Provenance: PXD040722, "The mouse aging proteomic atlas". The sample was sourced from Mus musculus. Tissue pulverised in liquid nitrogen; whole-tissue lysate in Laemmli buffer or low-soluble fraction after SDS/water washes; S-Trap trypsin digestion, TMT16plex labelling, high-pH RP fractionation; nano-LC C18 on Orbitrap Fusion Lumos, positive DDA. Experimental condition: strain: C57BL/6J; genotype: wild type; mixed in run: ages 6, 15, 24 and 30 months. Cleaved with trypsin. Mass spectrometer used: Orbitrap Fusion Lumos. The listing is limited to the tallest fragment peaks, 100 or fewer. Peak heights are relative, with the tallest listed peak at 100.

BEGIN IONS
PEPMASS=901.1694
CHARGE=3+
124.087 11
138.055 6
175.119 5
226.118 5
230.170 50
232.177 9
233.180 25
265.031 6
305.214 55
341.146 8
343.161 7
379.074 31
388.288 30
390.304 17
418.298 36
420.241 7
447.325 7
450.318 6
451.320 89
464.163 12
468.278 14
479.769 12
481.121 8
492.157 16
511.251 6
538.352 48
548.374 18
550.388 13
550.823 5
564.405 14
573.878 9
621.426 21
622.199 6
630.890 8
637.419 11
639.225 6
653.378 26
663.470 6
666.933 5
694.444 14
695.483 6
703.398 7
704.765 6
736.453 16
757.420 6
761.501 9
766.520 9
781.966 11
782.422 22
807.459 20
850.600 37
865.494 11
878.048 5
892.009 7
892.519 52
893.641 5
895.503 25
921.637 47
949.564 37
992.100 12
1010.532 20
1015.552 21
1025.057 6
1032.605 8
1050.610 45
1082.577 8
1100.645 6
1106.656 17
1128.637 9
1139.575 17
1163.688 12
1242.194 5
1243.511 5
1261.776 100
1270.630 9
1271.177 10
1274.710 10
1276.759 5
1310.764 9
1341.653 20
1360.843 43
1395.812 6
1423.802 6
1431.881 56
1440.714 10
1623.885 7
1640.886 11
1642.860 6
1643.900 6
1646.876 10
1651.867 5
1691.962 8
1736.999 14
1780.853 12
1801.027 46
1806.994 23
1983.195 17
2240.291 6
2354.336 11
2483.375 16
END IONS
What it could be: {"(+304.21)-IK(+304.21)APQDVAMEDLEDK(+304.21)S": 0.99}
Modified residues: a TMTpro tag on the N-terminus, a TMTpro tag on K2 and a TMTpro tag on K15
Calculated mass: 2700.4826 Da
Bond coverage: 13 of 15
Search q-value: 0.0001
From protein: Uncharacterized protein C11orf98 homolog (Q9D937)
Residues: 108-123
Neutral mass: 2700.486 Da
Order taken from the database: P4-Q5, K15-S16
Fragment ions: 1261.776 b6, 1431.881 b8, 305.214 cleaved tag, 538.352 y2, 921.637 b3, 1360.843 b7, 850.600 b2, 418.298 b1, 653.378 y3, 895.503 y5, 1806.994 b11, 782.422 y4, 1010.532 y6, 1341.653 y9, 390.304 a1, 1139.575 y7, 1780.853 y13, 781.966 b9^2, 1440.714 y10, 573.878 b5^2, 1082.577 b14^2, 1691.962 b10, 341.146 int PQD, 343.161 int QDV, 511.251 int PQDVA, 1025.057 b13^2, 893.641 a3